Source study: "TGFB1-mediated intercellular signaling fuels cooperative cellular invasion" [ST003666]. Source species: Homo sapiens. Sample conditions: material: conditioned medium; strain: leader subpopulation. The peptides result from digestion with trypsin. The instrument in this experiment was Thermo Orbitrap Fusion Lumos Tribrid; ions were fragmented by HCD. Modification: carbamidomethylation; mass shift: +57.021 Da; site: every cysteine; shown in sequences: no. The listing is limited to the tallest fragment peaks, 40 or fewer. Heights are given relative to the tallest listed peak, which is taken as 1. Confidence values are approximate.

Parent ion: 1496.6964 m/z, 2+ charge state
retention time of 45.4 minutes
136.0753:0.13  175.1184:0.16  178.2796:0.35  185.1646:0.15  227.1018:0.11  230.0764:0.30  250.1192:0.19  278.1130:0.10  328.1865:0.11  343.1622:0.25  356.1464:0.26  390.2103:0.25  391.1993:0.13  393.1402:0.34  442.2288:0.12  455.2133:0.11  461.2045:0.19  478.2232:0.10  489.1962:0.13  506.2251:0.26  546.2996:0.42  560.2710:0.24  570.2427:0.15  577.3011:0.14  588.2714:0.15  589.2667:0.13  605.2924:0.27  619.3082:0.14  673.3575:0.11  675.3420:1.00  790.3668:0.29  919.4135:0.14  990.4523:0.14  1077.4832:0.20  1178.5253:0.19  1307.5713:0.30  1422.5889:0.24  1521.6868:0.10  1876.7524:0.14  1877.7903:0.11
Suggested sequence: VLDNYLTSPLPEEVDETSAEDEGVSQR
Probability correct: 99%
Mods: none; Molecular formula: C126H198N32O52; Monoisotopic mass: 2991.3833 Da; Precursor error: -1.7 ppm; Explained intensity: 80%; Cleavages seen: 15 of 26; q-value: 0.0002; Protein: Chloride intracellular channel protein 1 (CLIC1, O00299); Observed mass: 2991.378 Da; Order not shown by the fragments: V1-D3, L6-E13, G23-V24, S25-Q26
What each peak is: y6 (675.3420), y5 (546.2996), DNY internal (393.1402), y12 (1307.5713), DN internal (230.0764), y7 (790.3668), b5 (605.2924), PEE internal (356.1464), LDNY internal (506.2251), y3 (390.2103), LDN internal (343.1622), y13 (1422.5889), y10 (1077.4832), NY-CO internal (250.1192), y11 (1178.5253), y1 (175.1184), a2 (185.1646), PEEVD internal (570.2427), b5-NH3 (588.2714), a5 (577.3011), y9 (990.4523), y8 (919.4135), imm Y (136.0753), NYL internal (391.1993), b4 (442.2288), b3 (328.1865), PEEV internal (455.2133), PE internal (227.1018), y14 (1521.6868), NY internal (278.1130)